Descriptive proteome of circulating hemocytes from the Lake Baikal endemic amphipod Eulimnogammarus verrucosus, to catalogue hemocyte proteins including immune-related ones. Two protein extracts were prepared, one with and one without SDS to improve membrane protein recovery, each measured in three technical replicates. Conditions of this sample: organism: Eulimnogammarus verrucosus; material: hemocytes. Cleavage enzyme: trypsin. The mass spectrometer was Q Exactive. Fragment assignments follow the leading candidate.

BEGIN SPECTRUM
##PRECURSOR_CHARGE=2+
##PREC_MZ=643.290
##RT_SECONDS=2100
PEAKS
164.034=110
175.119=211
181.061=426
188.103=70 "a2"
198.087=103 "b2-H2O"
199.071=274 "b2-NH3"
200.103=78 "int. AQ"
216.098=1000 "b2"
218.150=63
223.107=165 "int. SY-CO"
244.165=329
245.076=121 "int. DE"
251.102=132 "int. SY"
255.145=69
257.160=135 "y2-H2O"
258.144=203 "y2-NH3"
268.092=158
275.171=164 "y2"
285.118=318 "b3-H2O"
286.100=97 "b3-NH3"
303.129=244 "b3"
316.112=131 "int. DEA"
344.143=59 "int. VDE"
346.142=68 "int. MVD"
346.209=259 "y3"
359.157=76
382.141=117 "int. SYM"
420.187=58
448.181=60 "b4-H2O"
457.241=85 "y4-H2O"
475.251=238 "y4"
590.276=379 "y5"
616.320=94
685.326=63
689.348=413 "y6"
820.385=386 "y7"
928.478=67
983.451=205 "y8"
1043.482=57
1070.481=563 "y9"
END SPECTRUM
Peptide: SQSYMVDEAQK (confidence 0.99)
Mods: none
Elemental formula: C53H84N14O21S
Theoretical neutral mass: 1284.5656 Da
Explained intensity: 77%
Observed mass: 1284.565 Da